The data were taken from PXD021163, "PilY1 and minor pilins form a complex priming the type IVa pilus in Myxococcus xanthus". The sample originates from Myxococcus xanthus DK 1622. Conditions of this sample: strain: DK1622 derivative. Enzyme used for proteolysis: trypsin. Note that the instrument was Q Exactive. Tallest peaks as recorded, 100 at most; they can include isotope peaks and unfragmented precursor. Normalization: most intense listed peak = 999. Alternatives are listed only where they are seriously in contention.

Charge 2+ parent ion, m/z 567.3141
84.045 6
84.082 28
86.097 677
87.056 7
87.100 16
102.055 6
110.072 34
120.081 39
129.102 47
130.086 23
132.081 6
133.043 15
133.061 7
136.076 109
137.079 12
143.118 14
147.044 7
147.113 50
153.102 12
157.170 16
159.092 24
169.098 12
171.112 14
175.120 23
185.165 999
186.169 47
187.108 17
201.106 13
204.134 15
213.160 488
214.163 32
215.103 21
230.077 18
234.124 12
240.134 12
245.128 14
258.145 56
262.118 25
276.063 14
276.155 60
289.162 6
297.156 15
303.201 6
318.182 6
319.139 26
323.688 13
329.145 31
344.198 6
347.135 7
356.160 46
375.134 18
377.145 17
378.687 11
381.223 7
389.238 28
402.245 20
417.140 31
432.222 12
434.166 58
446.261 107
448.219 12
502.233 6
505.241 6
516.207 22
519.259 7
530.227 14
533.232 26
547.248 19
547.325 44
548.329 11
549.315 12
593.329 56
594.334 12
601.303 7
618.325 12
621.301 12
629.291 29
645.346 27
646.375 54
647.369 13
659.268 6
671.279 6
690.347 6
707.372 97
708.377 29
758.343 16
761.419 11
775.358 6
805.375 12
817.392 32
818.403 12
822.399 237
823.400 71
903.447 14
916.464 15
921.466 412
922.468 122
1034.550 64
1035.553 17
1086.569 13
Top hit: VLVDNFGIEK 99%
Mods: none | Molecular formula: C52H84N12O16 | Calculated monoisotopic mass: 1132.6128 Da | Share of listed intensity explained: 81% | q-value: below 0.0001 | Protein: Glyceraldehyde-3-phosphate dehydrogenase (gapA, Q1D8J1) | Protein positions: 164-173 | Order not fixed by the main ion series: none
Ions assigned: 84.05 Imm-E-H2O, 84.08 Imm-K-NH3, 86.10 Imm-L/I, 87.06 Imm-N, 87.10 Imm-L/I isotope, 102.06 Imm-E, 120.08 Imm-F, 129.10 y1-H2O+, 130.09 y1-NH3+, 143.12 int(GI-CO), 147.11 y1+, 171.11 int(GI), 185.17 a2+, 186.17 a2+ isotope, 187.11 int(VD-CO), 213.16 b2+, 214.16 b2+ isotope, 215.10 int(VD), 230.08 int(DN), 234.12 int(NF-CO), 258.15 y2-H2O+, 262.12 int(NF), 276.16 y2+, 318.18 int(FGI), 319.14 int(NFG), 329.15 int(VDN), 377.15 int(DNF), 389.24 y3+, 432.22 int(NFGI), 434.17 int(DNFG), 446.26 y4+, 593.33 y5+, 594.33 y5+ isotope, 690.35 y6-NH3+, 707.37 y6+, 708.38 y6+ isotope, 805.38 y7-NH3+, 822.40 y7+, 823.40 y7+ isotope, 921.47 y8+, 922.47 y8+ isotope, 1034.55 y9+, 1035.55 y9+ isotope
Apparently also in the isolation window: YPSEHGIVGDGWLNR (3+), giving 175.12 y1+, 289.16 y2+, 402.25 y3+, 645.35 y5+, 671.28 b6+, 817.39 y7+, 916.46 y8+, 1086.57 y10+